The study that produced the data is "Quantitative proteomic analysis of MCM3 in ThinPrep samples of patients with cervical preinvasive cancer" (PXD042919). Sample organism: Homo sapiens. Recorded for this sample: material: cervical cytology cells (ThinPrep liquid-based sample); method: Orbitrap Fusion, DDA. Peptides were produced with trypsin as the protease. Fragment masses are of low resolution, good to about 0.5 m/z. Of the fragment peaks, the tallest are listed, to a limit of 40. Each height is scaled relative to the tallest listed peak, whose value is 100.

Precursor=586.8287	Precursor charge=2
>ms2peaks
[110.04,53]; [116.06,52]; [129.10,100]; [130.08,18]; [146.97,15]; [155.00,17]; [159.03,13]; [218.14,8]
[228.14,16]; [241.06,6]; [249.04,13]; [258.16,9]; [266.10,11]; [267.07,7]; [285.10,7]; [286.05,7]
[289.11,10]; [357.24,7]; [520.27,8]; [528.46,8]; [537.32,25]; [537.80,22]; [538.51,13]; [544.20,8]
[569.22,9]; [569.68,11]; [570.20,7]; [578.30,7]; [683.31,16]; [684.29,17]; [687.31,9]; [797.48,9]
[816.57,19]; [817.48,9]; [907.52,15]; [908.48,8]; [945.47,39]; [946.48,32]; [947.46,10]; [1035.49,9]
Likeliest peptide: VKEEE[Methyl]AALAAK
Match confidence: likely
Competing matches: VKEE[Methyl]EAALAAK (long shot)
Same sequence; the site is what is uncertain.
Neutral mass: 1171.643 Da
What each peak is, assuming the first: y(1)-H2O = 129.10; y(1) = 146.97; y(2) = 218.14; b(2) = 228.14; y(3) = 289.11; b(3) = 357.24; y(10)-H2O^2 = 528.46; y(10)^2 = 537.32; y(6) = 544.20; b(6)-NH3 = 683.31; y(7) = 687.31; y(8) = 816.57; y(8) 13C = 817.48; y(9) = 945.47